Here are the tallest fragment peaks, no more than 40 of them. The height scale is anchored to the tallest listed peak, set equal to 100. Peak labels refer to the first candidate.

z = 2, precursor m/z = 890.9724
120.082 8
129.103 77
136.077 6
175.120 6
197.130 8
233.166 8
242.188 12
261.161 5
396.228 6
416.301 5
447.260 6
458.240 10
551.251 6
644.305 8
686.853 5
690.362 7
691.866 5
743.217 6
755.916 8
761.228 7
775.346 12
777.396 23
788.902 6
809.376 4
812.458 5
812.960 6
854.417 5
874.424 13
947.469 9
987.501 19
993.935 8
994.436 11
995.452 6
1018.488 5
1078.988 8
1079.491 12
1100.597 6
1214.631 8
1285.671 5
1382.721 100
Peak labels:
y1 +R: 175.120
y4 +GPE: 458.240
y6 +GE: 644.305
y7 +M: 775.346
y8 +V: 874.424
y9 +L: 987.501
y10 +I: 1100.597
y11 +N: 1214.631
y12 +A: 1285.671
y13 +P: 1382.721
y13^2+: 691.866
y14^2+ +K: 755.916
y15^2+ +L: 812.458
int(LK): 242.188
int(PANI): 396.228
y15^2+ isotope: 812.960
Likeliest peptide: [+42.0106]-DLKPANILVMGEGPER (very high)
Molecular formula: C77H129N21O25S
Calculated mass: 1779.9189 Da
Error: +6.4 ppm
Share of listed intensity explained: 48%
Observed mass: 1779.930 Da

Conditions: Source species: Homo sapiens. The peptides result from digestion with trypsin. The peptide ions were fragmented by HCD.